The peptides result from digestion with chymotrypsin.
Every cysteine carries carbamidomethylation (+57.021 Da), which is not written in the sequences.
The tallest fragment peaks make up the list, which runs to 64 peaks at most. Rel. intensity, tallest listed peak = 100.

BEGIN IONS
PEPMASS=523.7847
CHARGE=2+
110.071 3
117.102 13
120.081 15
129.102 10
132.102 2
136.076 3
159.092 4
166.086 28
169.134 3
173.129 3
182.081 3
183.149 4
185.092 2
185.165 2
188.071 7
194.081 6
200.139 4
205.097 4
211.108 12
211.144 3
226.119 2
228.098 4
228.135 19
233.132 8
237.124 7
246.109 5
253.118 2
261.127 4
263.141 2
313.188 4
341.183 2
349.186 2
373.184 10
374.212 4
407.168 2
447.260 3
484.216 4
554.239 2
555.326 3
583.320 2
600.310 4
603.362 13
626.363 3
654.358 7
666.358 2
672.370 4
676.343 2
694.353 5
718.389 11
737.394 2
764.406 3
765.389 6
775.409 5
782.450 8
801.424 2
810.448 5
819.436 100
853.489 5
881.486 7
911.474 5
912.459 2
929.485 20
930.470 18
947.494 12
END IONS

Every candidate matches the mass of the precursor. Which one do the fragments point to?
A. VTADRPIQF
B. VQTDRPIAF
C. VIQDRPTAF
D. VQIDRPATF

Choose B, VQTDRPIAF.

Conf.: confident, 99%
Fragment annotation:
- 166.086: y1
- 237.124: y2
- 447.260: y4
- 603.362: y5
- 718.389: y6
- 819.436: y7
- 947.494: y8
- 228.135: b2
- 600.310: b5
- 349.186: b6 2+
- 810.448: b7
- 881.486: b8
- 801.424: y7-H2O
- 929.485: y8-H2O
- 930.470: y8-NH3
- 211.108: b2-NH3
- 200.139: a2
- 782.450: a7
- 853.489: a8
- 183.149: internal PI-CO
- 211.144: internal PI
- 373.184: internal TDR
- 120.081: imm. F